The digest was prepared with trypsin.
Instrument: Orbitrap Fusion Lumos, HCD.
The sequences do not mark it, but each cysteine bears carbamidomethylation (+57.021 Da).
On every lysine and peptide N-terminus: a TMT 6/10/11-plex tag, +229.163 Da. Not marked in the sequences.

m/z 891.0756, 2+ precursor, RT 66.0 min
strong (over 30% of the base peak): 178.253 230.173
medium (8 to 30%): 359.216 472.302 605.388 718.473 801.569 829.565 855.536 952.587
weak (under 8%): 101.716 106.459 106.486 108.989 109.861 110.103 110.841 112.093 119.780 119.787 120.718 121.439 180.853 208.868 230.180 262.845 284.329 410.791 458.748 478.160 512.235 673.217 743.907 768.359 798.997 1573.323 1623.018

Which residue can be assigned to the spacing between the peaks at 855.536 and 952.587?
That is a gap of 97.051, so it matches proline (P) (residue mass 97.053).

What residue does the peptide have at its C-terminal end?
K = lysine.

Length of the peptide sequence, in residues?
A total of 10 residues.

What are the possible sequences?
EIKPHLTAGK
Reliability: 0.99

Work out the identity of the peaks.
y(4) 605.388
y(5) 718.473
y(6) 855.536
y(7) 952.587
b(1) 359.216
b(2) 472.302
b(3) 829.565
a(3) 801.569
cleaved tag 230.173

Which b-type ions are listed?
b1, b2 and b3.

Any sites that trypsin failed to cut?
No missed cleavages.

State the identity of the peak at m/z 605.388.
Peak m/z 605.388 -> y(4): the last 4 residues (TAGK), charge 1+.